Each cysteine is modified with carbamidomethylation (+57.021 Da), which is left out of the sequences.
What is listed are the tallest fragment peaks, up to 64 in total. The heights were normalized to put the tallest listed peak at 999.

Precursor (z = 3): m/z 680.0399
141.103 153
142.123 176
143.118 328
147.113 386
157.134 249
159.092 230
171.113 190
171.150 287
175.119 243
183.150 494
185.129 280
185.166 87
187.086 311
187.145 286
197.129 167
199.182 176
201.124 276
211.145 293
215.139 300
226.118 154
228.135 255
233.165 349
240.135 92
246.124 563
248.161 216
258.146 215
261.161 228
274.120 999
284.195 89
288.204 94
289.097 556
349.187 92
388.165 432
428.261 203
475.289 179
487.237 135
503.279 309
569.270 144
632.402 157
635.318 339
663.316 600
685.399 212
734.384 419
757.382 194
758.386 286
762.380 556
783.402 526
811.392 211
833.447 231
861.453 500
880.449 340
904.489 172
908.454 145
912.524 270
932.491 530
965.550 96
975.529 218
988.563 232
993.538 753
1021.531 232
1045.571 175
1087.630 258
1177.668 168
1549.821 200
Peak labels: 993.538 is b9 | 663.316 is y6 | 762.380 is y7 | 289.097 is internal-CGA | 932.491 is y9 | 783.402 is b7 | 861.453 is y8 | 388.165 is internal-VCGA | 147.113 is y1 | 880.449 is b8 | 503.279 is y5 | 215.139 is b2 | 187.145 is a2 | 228.135 is internal-GAV | 975.529 is b9-H2O | 258.146 is y2-H2O | 1045.571 is y10 | 1177.668 is b11 | 197.129 is b2-H2O | 284.195 is internal-LAV
Peptide: LTAERPDPILAVVCGAVT(+27.99)K, 50%
Measured neutral mass: 2037.098 Da

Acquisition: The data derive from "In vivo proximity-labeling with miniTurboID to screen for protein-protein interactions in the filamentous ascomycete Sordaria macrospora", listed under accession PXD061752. Material from Sordaria macrospora was analysed. Sample details: material: mycelium, biotin affinity-enriched proteins; medium: Biomalt maize medium. The digesting enzyme was trypsin. Analysis was carried out on Q Exactive HF. Processing: isotope clusters collapsed and converted to charge 1; other peaks left as measured.